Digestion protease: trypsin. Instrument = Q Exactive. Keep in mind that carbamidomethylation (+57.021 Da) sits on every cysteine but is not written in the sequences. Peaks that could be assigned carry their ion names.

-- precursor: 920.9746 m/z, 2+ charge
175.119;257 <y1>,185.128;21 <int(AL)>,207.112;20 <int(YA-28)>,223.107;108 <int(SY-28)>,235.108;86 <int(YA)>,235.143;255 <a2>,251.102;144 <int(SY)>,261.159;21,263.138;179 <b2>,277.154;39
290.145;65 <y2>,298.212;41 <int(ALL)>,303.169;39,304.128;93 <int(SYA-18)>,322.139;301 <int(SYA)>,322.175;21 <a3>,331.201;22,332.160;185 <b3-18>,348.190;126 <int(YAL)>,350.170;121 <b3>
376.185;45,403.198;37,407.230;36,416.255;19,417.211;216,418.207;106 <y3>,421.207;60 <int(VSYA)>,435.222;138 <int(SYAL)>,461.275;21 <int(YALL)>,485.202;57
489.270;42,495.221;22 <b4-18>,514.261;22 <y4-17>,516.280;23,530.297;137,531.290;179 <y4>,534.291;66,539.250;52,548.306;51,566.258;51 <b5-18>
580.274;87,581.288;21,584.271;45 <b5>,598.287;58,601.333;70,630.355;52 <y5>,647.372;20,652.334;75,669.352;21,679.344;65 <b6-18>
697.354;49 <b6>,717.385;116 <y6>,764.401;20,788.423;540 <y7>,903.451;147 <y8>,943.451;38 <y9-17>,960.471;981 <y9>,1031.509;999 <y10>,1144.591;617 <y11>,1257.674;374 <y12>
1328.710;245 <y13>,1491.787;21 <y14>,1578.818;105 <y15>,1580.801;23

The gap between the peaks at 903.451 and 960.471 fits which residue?
They sit 57.020 apart, and that matches glycine (G) (residue mass 57.021).

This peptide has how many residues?
Peptide length = 17 residues.

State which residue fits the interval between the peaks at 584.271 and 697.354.
For a gap of 113.083, the match is leucine or isoleucine (L/I), with residue mass 113.084.

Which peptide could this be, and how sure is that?
- YVSYALLAGDASVLQDR (confidence 99%)

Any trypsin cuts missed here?
No missed sites.